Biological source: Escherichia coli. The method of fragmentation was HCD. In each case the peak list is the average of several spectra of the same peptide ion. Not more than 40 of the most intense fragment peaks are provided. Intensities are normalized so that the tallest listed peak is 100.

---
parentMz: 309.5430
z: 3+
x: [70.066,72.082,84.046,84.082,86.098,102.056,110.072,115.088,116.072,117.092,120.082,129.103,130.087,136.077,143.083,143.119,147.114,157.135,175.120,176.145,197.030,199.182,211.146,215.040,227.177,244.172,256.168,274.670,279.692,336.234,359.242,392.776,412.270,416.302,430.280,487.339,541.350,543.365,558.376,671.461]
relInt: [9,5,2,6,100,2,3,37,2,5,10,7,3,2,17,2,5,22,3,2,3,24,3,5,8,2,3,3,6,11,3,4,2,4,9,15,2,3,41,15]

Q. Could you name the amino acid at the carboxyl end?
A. Lysine, symbol K.

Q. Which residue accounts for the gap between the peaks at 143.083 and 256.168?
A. A gap of 113.085 fits leucine or isoleucine (L/I), residue mass 113.084.

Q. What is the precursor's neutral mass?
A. From (m/z − 1.00728) × 3 we get 925.607 Da.

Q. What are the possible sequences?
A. AALLAALRK
Match confidence: confident, 99%

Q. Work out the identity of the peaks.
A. 84.082 imm K-NH3, 86.098 imm L/I, 115.088 a(2), 129.103 y(1)-H2O, 130.087 y(1)-NH3, 143.083 b(2), 147.114 y(1), 199.182 int. LL-CO, 227.177 int. LL, 244.172 y(4)^2+, 256.168 b(3), 279.692 y(5)^2+, 336.234 y(6)^2+, 392.776 y(7)^2+, 412.270 int. AALR, 416.302 y(3), 487.339 y(4), 541.350 y(5)-NH3, 558.376 y(5), 671.461 y(6)